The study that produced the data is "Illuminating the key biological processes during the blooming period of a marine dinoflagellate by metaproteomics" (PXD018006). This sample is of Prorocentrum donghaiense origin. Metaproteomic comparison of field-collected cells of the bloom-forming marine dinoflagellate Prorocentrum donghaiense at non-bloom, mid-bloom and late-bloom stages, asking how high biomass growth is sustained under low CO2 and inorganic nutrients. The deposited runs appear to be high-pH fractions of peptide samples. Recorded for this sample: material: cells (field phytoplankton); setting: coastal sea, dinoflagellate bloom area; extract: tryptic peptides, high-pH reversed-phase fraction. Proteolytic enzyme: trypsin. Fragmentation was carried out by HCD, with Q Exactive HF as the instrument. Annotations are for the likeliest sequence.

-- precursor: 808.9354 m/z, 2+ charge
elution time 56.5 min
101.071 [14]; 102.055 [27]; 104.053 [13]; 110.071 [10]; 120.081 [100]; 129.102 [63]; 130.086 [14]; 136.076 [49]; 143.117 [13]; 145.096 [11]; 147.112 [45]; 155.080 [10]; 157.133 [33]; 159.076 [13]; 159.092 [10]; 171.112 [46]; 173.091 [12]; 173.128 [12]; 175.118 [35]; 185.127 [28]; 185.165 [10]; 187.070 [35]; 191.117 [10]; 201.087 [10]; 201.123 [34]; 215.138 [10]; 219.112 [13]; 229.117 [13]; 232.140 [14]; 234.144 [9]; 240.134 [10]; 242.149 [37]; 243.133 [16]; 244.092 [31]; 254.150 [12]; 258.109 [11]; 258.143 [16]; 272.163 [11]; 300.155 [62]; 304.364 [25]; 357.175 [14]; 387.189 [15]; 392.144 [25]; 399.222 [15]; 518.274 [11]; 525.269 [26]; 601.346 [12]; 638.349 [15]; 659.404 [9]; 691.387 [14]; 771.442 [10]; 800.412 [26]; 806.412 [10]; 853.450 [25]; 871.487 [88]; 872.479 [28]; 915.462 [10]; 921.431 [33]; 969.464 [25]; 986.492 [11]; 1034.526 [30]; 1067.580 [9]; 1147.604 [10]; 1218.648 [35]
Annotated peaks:
y_1	175.118
y_6	691.387
y_7	806.412
y_8	921.431
y_9	1034.526
y_10	1147.604
y_11	1218.648
b_2	187.070
b_3	300.155
b_4	399.222
a_2	159.076
precursor-NH3 2+	800.412
internal-AVA	242.149
imm Q	101.071
imm F	120.081
Candidates, best first:
1. DALVALLDDFAVAQR - 99%
Modifications: none; Monoisotopic mass: 1615.8570 Da; Share of listed intensity explained: 32%; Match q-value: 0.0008; Protein: Uncharacterized protein (PCOR1329_LOCUS60021, A0ABN9VS22); Residues: 132-146; Neutral mass: 1615.856 Da; Residues the ladder does not order: D1-A2, F10-Q14